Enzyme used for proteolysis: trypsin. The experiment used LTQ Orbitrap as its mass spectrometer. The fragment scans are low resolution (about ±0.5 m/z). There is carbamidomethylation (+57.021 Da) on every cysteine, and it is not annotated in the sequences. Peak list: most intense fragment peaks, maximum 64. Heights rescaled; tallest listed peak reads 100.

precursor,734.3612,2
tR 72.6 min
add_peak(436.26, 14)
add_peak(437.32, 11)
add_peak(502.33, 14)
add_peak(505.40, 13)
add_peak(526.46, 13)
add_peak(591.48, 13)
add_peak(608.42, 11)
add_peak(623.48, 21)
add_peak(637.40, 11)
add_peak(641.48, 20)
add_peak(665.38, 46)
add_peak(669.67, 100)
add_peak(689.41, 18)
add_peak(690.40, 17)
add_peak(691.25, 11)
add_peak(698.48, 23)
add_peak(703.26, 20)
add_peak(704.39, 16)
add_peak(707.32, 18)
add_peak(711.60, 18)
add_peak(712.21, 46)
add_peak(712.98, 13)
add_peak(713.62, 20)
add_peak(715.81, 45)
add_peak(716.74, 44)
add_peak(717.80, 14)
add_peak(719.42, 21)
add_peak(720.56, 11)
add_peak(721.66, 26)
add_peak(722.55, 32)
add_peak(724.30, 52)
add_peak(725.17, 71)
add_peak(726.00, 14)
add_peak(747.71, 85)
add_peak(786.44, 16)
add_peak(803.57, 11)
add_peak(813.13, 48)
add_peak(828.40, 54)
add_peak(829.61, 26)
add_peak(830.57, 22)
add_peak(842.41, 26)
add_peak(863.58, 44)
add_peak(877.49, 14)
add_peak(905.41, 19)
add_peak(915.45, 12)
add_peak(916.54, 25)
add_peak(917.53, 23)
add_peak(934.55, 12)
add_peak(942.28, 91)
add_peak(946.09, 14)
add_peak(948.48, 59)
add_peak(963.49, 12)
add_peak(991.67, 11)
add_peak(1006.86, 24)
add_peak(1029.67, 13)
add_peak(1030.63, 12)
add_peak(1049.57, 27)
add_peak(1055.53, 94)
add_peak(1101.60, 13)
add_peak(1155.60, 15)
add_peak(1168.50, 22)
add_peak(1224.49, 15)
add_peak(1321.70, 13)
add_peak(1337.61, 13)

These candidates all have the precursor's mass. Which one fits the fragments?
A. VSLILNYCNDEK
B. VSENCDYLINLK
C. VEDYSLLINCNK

Choose A, VSLILNYCNDEK. b and y ion matches: 11 for A, 2 for B and 3 for C.

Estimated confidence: 99%
Ions assigned: 505.40 y4; 526.46 b5; 623.48 b6-NH3; 641.48 y10++; 665.38 y5; 725.17 precursor-H2O++; 786.44 b7-NH3; 803.57 b7; 828.40 y6; 942.28 y7; 963.49 b8; 1055.53 y8; 1168.50 y9; 1321.70 b11